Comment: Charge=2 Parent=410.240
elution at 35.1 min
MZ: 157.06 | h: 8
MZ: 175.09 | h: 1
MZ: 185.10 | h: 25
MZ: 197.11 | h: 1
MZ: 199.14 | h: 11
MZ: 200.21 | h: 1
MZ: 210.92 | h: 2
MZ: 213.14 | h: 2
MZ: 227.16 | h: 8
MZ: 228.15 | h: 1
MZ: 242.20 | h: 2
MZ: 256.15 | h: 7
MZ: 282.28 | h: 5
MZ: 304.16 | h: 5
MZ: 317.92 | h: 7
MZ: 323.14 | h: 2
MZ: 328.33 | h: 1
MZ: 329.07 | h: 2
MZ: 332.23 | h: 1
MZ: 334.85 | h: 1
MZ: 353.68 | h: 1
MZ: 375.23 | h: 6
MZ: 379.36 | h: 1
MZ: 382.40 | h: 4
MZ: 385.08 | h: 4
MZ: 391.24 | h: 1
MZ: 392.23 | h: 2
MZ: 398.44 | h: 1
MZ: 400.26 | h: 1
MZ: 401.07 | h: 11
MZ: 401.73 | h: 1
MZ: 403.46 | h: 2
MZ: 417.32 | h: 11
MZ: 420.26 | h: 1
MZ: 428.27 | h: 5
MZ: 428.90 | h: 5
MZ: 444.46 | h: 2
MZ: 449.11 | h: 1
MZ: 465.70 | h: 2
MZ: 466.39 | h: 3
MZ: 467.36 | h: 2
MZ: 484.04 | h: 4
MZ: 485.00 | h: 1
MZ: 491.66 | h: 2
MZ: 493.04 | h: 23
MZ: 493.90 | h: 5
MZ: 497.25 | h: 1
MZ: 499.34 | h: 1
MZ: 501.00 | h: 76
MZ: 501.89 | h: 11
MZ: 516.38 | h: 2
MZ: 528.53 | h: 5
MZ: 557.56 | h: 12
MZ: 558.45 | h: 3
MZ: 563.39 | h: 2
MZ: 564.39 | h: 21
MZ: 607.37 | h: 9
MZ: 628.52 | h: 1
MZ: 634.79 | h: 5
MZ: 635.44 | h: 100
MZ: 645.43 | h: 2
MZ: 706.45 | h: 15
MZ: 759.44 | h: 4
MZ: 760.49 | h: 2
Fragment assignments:
- 157.06: y1-H2O or a2
- 185.10: b2
- 256.15: b3
- 304.16: y2
- 401.07: precursor-H2O++
- 417.32: y3
- 516.38: b5
- 564.39: y4
- 635.44: y5
- 706.45: y6
Rank 1: IAAFLER
Chance of being right: 0.99
PTMs: none; Formula: C38H62N10O10; Theoretical neutral mass: 818.4650 Da; Matched intensity: 43%; Bonds covered: 5 of 6; Observed mass: 818.465 Da; Stretches of unproven order: E6-R7

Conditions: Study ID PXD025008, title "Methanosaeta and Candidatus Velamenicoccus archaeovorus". Digestion: trypsin. Acquisition details: instrument LTQ Orbitrap Velos, fragmentation CID. MS2 resolution: low (0.5 m/z tolerance).